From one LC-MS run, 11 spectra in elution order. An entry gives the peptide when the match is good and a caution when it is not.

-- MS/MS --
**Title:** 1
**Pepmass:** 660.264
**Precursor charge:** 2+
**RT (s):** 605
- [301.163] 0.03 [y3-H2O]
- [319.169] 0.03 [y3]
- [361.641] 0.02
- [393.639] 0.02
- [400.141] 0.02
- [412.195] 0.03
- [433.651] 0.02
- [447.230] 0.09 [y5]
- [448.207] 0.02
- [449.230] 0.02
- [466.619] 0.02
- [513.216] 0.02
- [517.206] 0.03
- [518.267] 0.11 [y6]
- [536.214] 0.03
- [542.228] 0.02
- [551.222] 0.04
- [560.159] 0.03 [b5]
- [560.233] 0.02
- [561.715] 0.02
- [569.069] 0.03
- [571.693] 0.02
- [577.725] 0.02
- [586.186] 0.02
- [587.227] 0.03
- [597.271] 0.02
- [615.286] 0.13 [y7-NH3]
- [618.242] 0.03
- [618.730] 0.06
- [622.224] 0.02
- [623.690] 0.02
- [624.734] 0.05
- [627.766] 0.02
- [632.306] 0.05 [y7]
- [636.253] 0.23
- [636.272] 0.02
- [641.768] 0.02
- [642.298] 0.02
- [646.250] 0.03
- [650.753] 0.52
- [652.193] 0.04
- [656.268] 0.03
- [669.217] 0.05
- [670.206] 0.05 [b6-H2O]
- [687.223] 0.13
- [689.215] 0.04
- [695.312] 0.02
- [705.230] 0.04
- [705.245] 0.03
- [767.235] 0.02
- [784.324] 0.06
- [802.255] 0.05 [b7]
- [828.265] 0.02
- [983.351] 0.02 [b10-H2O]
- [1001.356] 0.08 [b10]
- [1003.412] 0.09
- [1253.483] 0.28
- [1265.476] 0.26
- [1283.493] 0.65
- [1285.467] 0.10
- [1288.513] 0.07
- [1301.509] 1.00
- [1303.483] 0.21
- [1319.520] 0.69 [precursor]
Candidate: EADGYQNAGASGR with an aluminium ion in place of three protons (+23.958 Da) (unlocalised)
ID confidence: tentative, 40%
Not ruled out: none in contention

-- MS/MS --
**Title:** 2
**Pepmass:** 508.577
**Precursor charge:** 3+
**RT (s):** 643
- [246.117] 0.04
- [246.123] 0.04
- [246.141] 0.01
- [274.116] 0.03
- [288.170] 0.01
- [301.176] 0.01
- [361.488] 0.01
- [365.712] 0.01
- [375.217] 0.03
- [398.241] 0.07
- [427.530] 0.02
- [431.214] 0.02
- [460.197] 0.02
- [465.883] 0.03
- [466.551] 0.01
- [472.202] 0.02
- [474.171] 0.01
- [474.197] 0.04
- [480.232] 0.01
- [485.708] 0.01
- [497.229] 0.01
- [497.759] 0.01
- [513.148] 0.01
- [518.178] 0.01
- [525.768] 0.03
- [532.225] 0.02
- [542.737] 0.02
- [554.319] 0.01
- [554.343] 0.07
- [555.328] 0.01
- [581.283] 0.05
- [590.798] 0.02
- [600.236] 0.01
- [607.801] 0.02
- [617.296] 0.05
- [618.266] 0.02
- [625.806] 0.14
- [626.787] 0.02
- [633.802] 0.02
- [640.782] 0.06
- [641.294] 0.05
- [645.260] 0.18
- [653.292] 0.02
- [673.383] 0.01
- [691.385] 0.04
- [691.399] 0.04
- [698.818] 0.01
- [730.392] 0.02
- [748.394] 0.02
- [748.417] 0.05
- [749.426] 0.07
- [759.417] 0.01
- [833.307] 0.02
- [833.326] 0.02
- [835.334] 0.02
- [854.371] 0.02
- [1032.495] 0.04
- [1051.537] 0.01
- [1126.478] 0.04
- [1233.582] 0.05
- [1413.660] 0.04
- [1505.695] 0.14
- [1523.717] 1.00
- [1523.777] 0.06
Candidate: unidentified

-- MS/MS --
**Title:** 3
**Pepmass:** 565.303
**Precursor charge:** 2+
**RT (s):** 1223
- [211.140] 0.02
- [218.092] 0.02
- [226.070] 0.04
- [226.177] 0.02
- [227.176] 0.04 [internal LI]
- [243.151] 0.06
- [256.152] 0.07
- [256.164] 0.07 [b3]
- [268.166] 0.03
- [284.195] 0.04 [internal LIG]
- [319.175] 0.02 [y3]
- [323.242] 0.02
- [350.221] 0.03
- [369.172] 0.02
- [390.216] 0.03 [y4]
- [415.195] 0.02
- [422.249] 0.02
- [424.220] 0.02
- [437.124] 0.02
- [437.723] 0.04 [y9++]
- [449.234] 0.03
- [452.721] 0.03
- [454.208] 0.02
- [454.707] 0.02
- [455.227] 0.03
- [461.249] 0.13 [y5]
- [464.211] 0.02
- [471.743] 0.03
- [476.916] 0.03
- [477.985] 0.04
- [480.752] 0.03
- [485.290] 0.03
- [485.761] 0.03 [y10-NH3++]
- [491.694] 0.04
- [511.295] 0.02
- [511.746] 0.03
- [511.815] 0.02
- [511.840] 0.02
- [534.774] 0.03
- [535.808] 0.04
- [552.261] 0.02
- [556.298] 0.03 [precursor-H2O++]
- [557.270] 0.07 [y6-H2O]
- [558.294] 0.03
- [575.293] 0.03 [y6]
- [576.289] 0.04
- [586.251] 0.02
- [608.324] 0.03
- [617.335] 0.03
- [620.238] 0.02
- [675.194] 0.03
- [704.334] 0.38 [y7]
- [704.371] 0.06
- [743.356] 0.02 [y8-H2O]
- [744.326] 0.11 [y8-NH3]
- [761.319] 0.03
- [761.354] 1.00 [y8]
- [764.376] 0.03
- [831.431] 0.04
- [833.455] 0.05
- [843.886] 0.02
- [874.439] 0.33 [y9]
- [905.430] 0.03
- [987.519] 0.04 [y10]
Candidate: AALIGQ(+0.98)NAASGR
ID confidence: leaning, 70%
Not ruled out: AALLGQ(+0.98)NAASGR [doubtful, 20%]; AALIGQN(+0.98)AASGR [doubtful, 10%]

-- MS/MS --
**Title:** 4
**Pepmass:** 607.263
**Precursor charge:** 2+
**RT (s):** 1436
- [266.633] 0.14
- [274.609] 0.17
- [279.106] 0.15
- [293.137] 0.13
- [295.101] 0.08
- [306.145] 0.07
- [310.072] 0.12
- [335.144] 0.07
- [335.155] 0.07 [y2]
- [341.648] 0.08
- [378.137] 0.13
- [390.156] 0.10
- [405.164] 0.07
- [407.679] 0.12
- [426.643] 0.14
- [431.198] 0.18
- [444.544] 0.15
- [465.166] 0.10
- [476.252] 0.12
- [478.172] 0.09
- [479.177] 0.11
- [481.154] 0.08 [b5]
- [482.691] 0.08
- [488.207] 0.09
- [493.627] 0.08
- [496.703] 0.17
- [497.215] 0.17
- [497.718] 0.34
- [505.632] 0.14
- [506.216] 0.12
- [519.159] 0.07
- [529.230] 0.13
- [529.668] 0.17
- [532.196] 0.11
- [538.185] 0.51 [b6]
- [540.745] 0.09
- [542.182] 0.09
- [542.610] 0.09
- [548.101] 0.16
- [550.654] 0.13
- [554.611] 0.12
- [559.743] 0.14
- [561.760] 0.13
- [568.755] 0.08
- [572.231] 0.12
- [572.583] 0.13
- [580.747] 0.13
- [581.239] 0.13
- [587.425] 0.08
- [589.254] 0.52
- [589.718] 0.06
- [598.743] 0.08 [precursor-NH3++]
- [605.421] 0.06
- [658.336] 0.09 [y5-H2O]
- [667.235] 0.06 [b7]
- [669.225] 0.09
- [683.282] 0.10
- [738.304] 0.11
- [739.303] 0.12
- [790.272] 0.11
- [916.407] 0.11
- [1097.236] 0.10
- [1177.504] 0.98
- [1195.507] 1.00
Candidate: DANVGGEVLC(+57.02)R plus an aluminium ion in place of three protons (+23.958 Da), site not determined
ID confidence: doubtful, 25%
Not ruled out: none in contention

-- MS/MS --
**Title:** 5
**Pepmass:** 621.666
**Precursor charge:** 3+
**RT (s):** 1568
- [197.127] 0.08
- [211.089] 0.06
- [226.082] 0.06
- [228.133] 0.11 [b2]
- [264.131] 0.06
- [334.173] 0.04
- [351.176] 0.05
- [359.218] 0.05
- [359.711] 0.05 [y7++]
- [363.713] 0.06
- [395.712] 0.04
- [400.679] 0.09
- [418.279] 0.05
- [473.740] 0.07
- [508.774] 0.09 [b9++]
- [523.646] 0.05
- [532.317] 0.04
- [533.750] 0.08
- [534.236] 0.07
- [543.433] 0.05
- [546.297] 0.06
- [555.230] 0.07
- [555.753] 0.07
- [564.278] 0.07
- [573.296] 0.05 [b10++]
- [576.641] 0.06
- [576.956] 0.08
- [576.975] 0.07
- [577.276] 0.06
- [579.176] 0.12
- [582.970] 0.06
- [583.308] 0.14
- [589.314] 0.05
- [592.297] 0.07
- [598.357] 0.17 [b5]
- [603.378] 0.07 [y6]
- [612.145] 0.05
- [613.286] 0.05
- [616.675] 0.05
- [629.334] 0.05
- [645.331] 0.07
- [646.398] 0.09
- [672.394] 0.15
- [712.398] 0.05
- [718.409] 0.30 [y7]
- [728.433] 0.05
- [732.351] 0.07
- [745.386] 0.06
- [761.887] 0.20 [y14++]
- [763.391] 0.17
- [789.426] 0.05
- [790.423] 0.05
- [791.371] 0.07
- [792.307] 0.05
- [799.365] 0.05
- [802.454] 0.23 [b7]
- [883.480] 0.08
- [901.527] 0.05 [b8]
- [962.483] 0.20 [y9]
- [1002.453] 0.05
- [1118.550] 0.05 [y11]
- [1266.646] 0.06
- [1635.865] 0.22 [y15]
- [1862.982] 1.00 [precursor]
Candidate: VQLKEFGVDEN(+0.98)GKATVK
ID confidence: fairly confident, 90%
Not ruled out: none in contention
Modified residues: deamidation on N11 | Share of listed intensity explained: 46% | Protein match: 30S ribosomal protein S1 (CCNA_03702, A0A0H3CCW5) | Protein's organism: Caulobacter vibrioides

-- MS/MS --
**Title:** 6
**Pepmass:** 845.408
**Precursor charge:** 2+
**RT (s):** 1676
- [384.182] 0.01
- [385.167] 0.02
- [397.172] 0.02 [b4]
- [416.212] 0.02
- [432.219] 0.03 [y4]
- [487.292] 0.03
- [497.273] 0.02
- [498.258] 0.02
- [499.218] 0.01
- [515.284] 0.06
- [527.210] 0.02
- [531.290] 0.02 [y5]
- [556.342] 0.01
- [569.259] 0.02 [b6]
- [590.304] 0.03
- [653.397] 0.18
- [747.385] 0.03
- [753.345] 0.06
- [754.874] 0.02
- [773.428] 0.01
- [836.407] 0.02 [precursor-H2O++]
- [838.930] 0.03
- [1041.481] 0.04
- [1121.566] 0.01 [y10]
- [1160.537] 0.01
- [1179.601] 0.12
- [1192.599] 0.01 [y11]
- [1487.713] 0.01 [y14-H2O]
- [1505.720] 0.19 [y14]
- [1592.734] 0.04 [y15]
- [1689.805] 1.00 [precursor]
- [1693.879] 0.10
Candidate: PSPDTAGEYQIVAGER
ID confidence: fairly confident, 90%
Not ruled out: none in contention
Modified residues: none | Share of listed intensity explained: 62% | Protein match: Chromosome-partitioning protein ParB (parB, B8GW30) | Protein's organism: Caulobacter vibrioides

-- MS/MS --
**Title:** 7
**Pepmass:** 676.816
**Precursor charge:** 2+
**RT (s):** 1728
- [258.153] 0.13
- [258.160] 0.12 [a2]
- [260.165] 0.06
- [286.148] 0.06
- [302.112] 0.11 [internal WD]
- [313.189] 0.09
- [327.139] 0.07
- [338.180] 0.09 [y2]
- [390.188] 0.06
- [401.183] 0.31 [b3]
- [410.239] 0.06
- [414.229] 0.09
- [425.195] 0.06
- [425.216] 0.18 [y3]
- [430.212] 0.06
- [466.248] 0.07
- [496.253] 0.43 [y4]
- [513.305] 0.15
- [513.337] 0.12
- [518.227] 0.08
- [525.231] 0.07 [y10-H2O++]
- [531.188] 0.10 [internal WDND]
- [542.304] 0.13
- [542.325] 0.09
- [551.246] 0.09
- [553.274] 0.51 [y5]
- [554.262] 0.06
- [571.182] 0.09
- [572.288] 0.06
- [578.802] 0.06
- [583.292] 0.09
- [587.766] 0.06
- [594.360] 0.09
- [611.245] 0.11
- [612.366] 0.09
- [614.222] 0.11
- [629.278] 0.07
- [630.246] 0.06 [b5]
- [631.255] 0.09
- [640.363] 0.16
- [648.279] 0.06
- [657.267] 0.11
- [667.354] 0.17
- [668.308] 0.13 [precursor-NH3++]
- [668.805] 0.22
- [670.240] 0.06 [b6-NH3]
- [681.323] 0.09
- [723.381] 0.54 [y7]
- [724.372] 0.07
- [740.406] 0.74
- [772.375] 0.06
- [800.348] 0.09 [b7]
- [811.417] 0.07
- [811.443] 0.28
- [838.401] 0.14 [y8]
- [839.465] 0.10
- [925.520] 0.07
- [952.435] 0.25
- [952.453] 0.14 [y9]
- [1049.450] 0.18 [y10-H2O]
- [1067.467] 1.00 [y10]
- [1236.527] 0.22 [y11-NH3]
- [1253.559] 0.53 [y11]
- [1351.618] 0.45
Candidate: VWDNDGLGASYR
ID confidence: confident, 99%
Not ruled out: none in contention
Modified residues: none | Share of listed intensity explained: 48% | Protein match: Elongation factor G (fusA, B8H414) | Protein's organism: Caulobacter vibrioides

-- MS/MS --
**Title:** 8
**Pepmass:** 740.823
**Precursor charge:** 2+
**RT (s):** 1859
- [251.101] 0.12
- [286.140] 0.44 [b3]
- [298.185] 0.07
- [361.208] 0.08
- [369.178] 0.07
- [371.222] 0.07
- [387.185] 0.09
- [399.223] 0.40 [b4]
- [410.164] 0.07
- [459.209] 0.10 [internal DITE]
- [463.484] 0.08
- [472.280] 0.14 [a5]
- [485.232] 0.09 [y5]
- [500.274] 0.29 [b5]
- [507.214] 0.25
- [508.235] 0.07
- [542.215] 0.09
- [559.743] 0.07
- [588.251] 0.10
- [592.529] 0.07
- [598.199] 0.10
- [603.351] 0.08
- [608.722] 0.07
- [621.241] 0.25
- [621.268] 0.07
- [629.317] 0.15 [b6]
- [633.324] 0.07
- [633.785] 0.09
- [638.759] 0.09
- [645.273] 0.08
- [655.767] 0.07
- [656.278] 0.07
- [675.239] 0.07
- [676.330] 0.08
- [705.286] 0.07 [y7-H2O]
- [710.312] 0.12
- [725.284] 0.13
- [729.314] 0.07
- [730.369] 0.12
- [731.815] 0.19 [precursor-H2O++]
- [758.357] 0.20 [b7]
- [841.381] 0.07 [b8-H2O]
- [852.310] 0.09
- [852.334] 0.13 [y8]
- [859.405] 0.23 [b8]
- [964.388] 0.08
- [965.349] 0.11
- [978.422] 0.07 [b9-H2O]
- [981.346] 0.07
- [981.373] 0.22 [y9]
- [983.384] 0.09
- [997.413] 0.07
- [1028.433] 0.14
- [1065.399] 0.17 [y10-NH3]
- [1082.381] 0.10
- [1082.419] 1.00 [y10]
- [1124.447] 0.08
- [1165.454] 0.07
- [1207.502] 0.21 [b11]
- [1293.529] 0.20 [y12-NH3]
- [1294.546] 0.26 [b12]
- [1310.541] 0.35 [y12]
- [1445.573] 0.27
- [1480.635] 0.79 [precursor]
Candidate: GIDITEETDPNSPA + a sodium ion in place of a proton (+21.982 Da) (site open)
ID confidence: fairly confident, 90%
Not ruled out: none in contention
Protein match: Amino acid permease (CCNA_01242, A0A0H3C7N3) | Protein's organism: Caulobacter vibrioides

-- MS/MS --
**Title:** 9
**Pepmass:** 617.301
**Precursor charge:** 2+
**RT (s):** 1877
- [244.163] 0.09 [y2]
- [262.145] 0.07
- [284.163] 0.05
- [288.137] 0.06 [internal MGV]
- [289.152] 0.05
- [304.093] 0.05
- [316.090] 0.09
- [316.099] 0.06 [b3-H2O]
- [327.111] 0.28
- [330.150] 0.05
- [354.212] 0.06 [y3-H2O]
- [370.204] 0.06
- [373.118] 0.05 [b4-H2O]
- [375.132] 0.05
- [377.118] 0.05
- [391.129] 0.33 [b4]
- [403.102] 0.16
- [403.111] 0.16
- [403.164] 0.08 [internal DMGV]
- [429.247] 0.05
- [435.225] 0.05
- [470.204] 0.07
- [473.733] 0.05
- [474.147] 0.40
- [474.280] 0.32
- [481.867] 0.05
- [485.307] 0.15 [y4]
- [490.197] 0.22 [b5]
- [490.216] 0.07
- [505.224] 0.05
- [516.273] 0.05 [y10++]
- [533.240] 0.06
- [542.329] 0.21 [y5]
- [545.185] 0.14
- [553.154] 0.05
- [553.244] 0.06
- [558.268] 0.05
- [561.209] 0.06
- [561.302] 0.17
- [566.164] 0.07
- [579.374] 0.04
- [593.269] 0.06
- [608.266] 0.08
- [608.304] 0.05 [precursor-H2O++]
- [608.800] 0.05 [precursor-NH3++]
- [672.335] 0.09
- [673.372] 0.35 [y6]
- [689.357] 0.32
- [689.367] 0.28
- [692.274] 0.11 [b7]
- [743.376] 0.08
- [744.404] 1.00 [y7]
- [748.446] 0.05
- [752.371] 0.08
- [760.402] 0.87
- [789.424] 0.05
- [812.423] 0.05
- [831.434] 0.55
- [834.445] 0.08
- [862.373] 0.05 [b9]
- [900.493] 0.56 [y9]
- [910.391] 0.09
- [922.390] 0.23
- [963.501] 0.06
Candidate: SDMGVAMGLQPK
ID confidence: confident, 99%
Not ruled out: none in contention
Modified residues: none | Share of listed intensity explained: 37% | Protein match: Nonspecific lipid-transfer protein (CCNA_02337, A0A0H3CBU0) | Protein's organism: Caulobacter vibrioides

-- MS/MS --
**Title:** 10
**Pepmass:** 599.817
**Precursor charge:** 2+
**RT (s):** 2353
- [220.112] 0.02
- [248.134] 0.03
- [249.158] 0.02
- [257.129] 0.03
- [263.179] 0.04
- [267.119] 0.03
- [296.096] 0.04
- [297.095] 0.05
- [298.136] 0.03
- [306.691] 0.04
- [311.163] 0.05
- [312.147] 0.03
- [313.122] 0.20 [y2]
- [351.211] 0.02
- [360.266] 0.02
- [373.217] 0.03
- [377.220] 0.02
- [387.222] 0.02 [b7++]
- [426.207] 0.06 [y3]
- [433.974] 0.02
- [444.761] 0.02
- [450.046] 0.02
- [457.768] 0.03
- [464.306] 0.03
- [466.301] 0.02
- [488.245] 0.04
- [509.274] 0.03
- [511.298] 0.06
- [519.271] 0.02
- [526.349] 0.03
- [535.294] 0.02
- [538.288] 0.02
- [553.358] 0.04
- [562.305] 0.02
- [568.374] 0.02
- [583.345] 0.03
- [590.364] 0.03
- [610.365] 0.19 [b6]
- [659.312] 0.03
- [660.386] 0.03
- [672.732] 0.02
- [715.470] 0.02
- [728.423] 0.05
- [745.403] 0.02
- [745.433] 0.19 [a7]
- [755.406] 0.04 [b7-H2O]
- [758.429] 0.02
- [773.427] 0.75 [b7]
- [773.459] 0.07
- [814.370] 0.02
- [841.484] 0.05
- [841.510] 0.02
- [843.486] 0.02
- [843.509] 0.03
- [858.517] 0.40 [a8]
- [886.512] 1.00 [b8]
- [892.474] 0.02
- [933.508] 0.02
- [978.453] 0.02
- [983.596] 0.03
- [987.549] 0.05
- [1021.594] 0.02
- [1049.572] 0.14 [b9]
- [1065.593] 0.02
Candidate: RPVTVGYIYM
ID confidence: tentative, 55%
Not ruled out: none in contention

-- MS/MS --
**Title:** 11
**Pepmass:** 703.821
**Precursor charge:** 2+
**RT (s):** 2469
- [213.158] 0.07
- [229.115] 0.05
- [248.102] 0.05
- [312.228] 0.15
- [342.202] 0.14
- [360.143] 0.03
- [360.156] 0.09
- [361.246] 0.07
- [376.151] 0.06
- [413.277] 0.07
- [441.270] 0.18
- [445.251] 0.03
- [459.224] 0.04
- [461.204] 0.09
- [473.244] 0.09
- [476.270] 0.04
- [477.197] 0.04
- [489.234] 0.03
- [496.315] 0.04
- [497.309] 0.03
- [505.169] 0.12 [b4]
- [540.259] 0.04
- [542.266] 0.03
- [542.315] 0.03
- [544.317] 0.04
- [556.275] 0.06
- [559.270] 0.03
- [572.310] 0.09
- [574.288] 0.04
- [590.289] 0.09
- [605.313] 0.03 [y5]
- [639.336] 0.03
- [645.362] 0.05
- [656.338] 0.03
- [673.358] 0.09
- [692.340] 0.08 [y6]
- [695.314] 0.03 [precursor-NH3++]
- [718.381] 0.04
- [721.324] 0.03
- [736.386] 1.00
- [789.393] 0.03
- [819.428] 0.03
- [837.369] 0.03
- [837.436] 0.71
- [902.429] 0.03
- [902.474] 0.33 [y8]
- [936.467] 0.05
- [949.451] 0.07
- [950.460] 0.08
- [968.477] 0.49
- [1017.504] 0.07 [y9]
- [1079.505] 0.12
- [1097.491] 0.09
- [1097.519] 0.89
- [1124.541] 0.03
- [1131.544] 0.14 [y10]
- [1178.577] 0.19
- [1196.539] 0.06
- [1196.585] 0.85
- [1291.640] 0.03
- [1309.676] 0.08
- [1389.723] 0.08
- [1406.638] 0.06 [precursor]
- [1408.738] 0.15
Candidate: (+57.02)-SMNDPLSDMIAR
ID confidence: doubtful, 30%
Not ruled out: SM(+57.02)NDPLSDMIAR [doubtful, 5%]
These differ only in where the modification sits.

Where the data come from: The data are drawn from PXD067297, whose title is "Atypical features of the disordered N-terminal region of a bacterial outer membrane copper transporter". This one is from Caulobacter vibrioides NA1000. Experimental condition: strain: NA1000; medium: PYE. The proteins had been digested by trypsin. Data were collected on timsTOF Pro.